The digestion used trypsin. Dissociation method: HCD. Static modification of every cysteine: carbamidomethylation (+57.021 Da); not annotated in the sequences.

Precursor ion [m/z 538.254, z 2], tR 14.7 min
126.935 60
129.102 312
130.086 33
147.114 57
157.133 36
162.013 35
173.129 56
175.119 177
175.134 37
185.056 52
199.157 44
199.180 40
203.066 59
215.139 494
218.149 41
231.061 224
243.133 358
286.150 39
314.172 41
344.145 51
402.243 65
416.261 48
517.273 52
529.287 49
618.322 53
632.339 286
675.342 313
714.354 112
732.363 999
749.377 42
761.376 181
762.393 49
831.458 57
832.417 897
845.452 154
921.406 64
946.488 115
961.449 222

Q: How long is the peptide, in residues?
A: Residues: 10.

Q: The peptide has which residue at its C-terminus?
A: Arginine, R.

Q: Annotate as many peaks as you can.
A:
* 175.119 = y1
* 402.243 = y3
* 517.273 = y4
* 618.322 = y5
* 675.342 = y6
* 732.363 = y7
* 845.452 = y8
* 231.061 = b2
* 344.145 = b3
* 286.150 = y2-NH3
* 714.354 = y7-H2O
* 203.066 = a2

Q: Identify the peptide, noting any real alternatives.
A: DDLGGTDVQR
Certainty: very strong, 99%

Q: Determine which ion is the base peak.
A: The peak at m/z 732.363 comes from y7, that is, the last 7 residues (GGTDVQR), charge 1+.

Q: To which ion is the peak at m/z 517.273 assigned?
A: m/z 517.273 is labelled y4, which refers to the last 4 residues (DVQR), charge 1+.

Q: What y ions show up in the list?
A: y1, y3, y4, y5, y6, y7 and y8.

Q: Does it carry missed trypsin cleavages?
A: There are none.